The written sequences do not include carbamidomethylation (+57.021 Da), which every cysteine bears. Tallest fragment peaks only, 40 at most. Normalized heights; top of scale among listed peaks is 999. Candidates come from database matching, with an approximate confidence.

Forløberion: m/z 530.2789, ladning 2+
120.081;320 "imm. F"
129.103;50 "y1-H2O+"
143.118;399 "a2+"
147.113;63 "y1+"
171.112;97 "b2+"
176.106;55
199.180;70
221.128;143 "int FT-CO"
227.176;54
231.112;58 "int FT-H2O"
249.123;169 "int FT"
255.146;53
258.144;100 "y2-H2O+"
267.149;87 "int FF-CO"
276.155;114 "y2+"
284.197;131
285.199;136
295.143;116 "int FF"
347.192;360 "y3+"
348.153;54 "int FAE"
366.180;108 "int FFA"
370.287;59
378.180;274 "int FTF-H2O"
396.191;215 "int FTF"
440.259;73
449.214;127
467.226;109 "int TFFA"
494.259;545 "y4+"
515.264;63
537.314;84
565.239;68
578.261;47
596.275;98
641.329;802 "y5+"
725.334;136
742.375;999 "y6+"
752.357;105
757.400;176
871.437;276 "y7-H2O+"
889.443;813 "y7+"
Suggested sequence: GIFTFFAEK (very high)
PTMs: none | Formula: C53H74N10O13 | Monoisotopic mass: 1058.5437 Da | Source protein: Uncharacterized protein (PPAR00522_LOCUS5650, A0A7S0YCV8) | Residues whose order the peaks leave open: G1-I2

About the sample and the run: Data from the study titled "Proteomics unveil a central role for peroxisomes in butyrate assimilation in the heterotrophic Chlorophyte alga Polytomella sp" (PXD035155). This sample is of Polytomella sp. SAG 198.80 origin. The sample: strain: SAG 198.80; material: cells; medium: HAP medium with acetate (1 gC/L); time: exponential growth phase. The peptides come from proteins digested with trypsin. Instrument | Q Exactive HF.